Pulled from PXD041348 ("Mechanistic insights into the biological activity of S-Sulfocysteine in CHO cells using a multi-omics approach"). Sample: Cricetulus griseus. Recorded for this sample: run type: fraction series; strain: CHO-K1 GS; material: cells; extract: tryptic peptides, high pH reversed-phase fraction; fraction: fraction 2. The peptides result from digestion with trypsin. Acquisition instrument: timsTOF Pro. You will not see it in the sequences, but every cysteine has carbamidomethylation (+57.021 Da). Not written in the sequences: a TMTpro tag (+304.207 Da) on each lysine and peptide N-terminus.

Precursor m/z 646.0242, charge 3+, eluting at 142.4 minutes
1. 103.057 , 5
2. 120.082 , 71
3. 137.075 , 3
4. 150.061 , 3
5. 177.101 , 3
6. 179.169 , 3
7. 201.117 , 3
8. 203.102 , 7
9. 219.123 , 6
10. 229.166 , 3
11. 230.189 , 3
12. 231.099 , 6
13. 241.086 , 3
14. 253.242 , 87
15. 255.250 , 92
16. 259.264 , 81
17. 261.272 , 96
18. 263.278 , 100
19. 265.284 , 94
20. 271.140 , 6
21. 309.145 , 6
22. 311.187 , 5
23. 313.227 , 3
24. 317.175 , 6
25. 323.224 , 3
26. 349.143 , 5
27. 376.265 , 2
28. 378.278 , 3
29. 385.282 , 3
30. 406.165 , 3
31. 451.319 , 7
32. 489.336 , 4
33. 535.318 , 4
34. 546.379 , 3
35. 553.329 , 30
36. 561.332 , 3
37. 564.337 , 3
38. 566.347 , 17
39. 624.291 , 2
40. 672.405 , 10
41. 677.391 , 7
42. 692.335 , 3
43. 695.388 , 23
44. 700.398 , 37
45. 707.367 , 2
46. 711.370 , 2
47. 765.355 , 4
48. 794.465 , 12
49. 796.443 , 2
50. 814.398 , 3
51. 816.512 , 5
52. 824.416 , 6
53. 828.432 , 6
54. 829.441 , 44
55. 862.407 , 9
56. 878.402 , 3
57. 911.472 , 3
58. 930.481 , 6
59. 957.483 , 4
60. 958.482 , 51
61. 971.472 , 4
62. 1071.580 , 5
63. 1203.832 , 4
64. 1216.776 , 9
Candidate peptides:
- TFFEELAVEDK (confidence 99%)
Calculated monoisotopic mass: 1935.0486 Da
Mass error: +1.1 ppm
Intensity explained: 28%
Cleavages seen: 7 of 10
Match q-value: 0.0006
Source protein: ATP-binding cassette sub-family F member 1 (Abcf1, A0A9J7J6T0)
Fragment annotation: 120.08 [imm(F)]; 451.32 [y1+]; 535.32 [b2-H2O+]; 553.33 [b2+]; 566.35 [y2+]; 672.41 [a3+]; 695.39 [y3+]; 700.40 [b3+]; 829.44 [b4+]; 958.48 [b5+]